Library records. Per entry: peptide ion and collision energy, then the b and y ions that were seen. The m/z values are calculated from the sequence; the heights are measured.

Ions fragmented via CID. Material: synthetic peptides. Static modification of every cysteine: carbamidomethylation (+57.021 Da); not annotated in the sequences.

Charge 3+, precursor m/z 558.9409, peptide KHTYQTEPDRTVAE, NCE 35
mz[787.3945]=999 [y7];
mz[444.7141]=905 [b7²⁺];
mz[764.3812]=503 [b13²⁺];
mz[728.8626]=425 [b12²⁺];
mz[888.4210]=221 [b7];
mz[219.0975]=97 [y2];
mz[658.3307]=59 [b5];
mz[679.3284]=38 [b11²⁺];
mz[759.3784]=33 [b6];
mz[916.4371]=30 [y8];
mz[690.3417]=28 [y6];
mz[705.3308]=25 [y12²⁺];
mz[1017.4847]=25 [y9];
mz[654.8069]=23 [y11²⁺];
mz[367.2088]=22 [b3];
mz[773.8602]=22 [y13²⁺];
mz[266.1612]=21 [b2];
mz[530.2722]=16 [b4];
mz[329.6690]=16 [b5²⁺];
mz[493.2405]=15 [b8²⁺];
mz[575.3148]=14 [y5];
mz[573.2753]=11 [y10²⁺];
mz[509.2460]=8 [y9²⁺];
mz[628.8046]=8 [b10²⁺];
mz[265.6397]=6 [b4²⁺];
mz[345.6745]=5 [y6²⁺];
mz[458.7222]=5 [y8²⁺];
mz[318.1660]=5 [y3];
mz[184.1080]=4 [b3²⁺];
mz[1100.5007]=1 [b9];
mz[288.1610]=1 [y5²⁺];
mz[1145.5433]=1 [y10];
mz[550.7540]=1 [b9²⁺];
mz[380.1928]=1 [b6²⁺];
mz[1308.6067]=1 [y11];
mz[985.4738]=1 [b8]

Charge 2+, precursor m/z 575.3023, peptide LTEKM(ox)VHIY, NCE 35
mz[484.7653]=999 [b8²⁺];
mz[428.2233]=549 [b7²⁺];
mz[855.4393]=256 [b7];
mz[518.7603]=229 [y8²⁺];
mz[295.1652]=167 [y2];
mz[935.4655]=127 [y7];
mz[968.5234]=119 [b8];
mz[468.2364]=112 [y7²⁺];
mz[182.0812]=109 [y1];
mz[531.2925]=93 [y4];
mz[718.3804]=89 [b6];
mz[432.2242]=84 [y3];
mz[678.3279]=82 [y5];
mz[806.4229]=75 [y6];
mz[310.1596]=66 [b5²⁺];
mz[215.1390]=54 [b2];
mz[472.2766]=35 [b4];
mz[344.1816]=28 [b3];
mz[619.3120]=24 [b5];
mz[359.6938]=19 [b6²⁺];
mz[266.1499]=10 [y4²⁺];
mz[1036.5132]=8 [y8]

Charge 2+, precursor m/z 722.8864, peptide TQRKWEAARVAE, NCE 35
mz[649.3598]=999 [b11²⁺];
mz[616.3413]=979 [y6];
mz[564.3071]=812 [b9²⁺];
mz[829.4315]=768 [b6];
mz[1059.5582]=748 [y9];
mz[931.4632]=617 [y8];
mz[608.3333]=248 [y10²⁺];
mz[613.8412]=239 [b10²⁺];
mz[745.3839]=231 [y7];
mz[386.2146]=204 [b3];
mz[672.3625]=155 [y11²⁺];
mz[514.3096]=114 [b4];
mz[900.4686]=113 [b7];
mz[971.5057]=101 [b8];
mz[545.3042]=96 [y5];
mz[486.2565]=68 [b8²⁺];
mz[230.1135]=62 [b2];
mz[474.2671]=62 [y4];
mz[450.7379]=25 [b7²⁺];
mz[530.2827]=24 [y9²⁺];
mz[415.2194]=15 [b6²⁺];
mz[466.2352]=12 [y8²⁺];
mz[219.0975]=7 [y2];
mz[318.1660]=6 [y3];
mz[1215.6593]=6 [y10];
mz[1297.7124]=2 [b11];
mz[1127.6068]=2 [b9]

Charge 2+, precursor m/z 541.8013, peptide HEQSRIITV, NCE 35
mz[432.7379]=999 [b7²⁺];
mz[483.2618]=869 [b8²⁺];
mz[816.4938]=682 [y7];
mz[945.5364]=346 [y8];
mz[376.1959]=300 [b6²⁺];
mz[267.1088]=296 [b2];
mz[864.4686]=218 [b7];
mz[688.4352]=168 [y6];
mz[219.1339]=110 [y2];
mz[751.3846]=98 [b6];
mz[319.6539]=85 [b5²⁺];
mz[638.3005]=44 [b5];
mz[601.4032]=34 [y5];
mz[395.1674]=26 [b3];
mz[482.1994]=17 [b4];
mz[473.2718]=14 [y8²⁺];
mz[332.2180]=13 [y3];
mz[965.5163]=9 [b8];
mz[445.3021]=6 [y4];
mz[344.7213]=1 [y6²⁺]

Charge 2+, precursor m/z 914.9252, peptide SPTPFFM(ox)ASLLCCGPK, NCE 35
mz[772.3589]=999 [y13²⁺];
mz[822.8828]=352 [y14²⁺];
mz[734.3324]=151 [y6];
mz[934.4485]=146 [y8];
mz[621.2484]=126 [y5];
mz[1005.4856]=123 [y9];
mz[1299.5894]=118 [y11];
mz[1152.5210]=118 [y10];
mz[1543.7106]=115 [y13];
mz[824.3647]=66 [b7];
mz[847.4164]=59 [y7];
mz[871.4092]=58 [y15²⁺];
mz[895.4019]=49 [b8];
mz[650.2983]=49 [y11²⁺];
mz[1208.6021]=27 [b11];
mz[677.3293]=26 [b6];
mz[461.2177]=26 [y4];
mz[1446.6578]=25 [y12];
mz[723.8326]=23 [y12²⁺];
mz[1095.5179]=23 [b10];
mz[1644.7583]=22 [y14];
mz[301.1870]=17 [y3];
mz[530.2609]=15 [b5];
mz[1528.6633]=12 [b13];
mz[1585.6848]=11 [b14];
mz[982.4339]=10 [b9];
mz[286.1397]=8 [b3];
mz[1368.6327]=8 [b12];
mz[1682.7375]=6 [b15];
mz[503.2464]=4 [y9²⁺];
mz[383.1925]=3 [b4]

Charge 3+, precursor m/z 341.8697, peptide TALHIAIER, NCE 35
mz[426.2585]=999 [y7²⁺];
mz[461.7771]=307 [y8²⁺];
mz[173.0921]=142 [b2];
mz[417.2456]=84 [y3];
mz[488.2827]=72 [y4];
mz[369.7165]=60 [y6²⁺];
mz[304.1616]=55 [y2];
mz[304.1818]=55 [b6²⁺];
mz[601.3668]=54 [y5];
mz[301.1870]=46 [y5²⁺];
mz[423.2350]=46 [b4];
mz[268.6632]=21 [b5²⁺];
mz[175.1190]=10 [y1];
mz[607.3562]=8 [b6];
mz[209.1264]=7 [y3²⁺];
mz[425.2451]=6 [b8²⁺];
mz[212.1212]=4 [b4²⁺];
mz[244.6450]=4 [y4²⁺];
mz[536.3191]=4 [b5];
mz[286.1761]=3 [b3];
mz[360.7238]=3 [b7²⁺];
mz[738.4257]=1 [y6];
mz[720.4403]=1 [b7];
mz[152.5844]=1 [y2²⁺]